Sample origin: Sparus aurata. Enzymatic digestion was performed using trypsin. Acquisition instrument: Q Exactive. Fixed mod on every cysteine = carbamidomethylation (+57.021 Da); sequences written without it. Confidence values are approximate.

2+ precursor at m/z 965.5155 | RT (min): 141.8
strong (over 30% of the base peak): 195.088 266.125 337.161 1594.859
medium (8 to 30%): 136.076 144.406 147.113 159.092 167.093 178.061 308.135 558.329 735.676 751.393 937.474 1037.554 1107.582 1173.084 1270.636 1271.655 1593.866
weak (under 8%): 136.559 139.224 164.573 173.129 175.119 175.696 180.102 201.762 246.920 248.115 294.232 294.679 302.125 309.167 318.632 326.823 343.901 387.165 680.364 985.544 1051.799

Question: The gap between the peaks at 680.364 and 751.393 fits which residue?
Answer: That is a gap of 71.029, so it matches alanine (A) (residue mass 71.037).

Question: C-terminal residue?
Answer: It is lysine (K).

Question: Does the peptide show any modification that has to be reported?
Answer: Negative.

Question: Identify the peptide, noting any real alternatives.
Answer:
1. GHAAPILYAVWAEAGYLK 99%

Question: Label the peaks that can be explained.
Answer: imm(Y) at 136.076, y(1) at 147.113, imm(W) at 159.092, a(2) at 167.093, b(2) at 195.088, b(3)-H2O at 248.115, b(3) at 266.125, a(4) at 309.167, b(4) at 337.161, int(WAE) at 387.165, int(PILYA) at 558.329, y(6) at 680.364, y(7) at 751.393, y(8) at 937.474, y(10) at 1107.582, y(11) at 1270.636, y(14) at 1593.866, y(14) isotope at 1594.859

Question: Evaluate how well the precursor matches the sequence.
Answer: Expected m/z 965.5147; deviation +0.8 ppm.

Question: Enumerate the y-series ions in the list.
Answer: y1, y6, y7, y8, y10, y11 and y14.

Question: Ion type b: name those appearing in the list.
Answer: b2, b3 and b4.